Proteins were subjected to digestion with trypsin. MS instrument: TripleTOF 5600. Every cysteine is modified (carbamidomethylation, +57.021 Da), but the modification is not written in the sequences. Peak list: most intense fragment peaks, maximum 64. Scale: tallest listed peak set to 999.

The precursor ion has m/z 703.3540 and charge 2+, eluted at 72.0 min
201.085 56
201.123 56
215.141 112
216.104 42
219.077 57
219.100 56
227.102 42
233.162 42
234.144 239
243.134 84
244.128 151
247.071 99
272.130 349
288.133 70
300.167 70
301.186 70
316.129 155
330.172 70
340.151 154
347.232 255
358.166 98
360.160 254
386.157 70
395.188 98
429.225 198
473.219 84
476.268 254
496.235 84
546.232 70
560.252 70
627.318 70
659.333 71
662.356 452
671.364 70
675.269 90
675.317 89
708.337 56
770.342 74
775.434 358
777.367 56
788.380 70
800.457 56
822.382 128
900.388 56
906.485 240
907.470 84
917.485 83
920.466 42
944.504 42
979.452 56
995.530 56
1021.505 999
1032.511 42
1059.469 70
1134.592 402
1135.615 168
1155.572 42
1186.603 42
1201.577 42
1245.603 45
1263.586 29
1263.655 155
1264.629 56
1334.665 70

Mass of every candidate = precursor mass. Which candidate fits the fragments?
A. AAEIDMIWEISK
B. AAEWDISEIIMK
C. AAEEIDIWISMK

Best fit: A

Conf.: confident, 99%
Annotated peaks: 1021.505 is y8; 662.356 is y5; 1134.592 is y9; 775.434 is y6; 347.232 is y3; 360.160 is IDM internal; 476.268 is y4; 906.485 is y7; 234.144 is y2; 316.129 is WE internal; 244.128 is a3; 215.141 is EI-28 internal; 243.134 is EI internal; 659.333 is y11-17^2; 288.133 is WE-28 internal; 1334.665 is y11; 560.252 is MIWE internal; 1059.469 is b9; 201.085 is AE internal; 201.123 is IS internal; 1245.603 is y10-18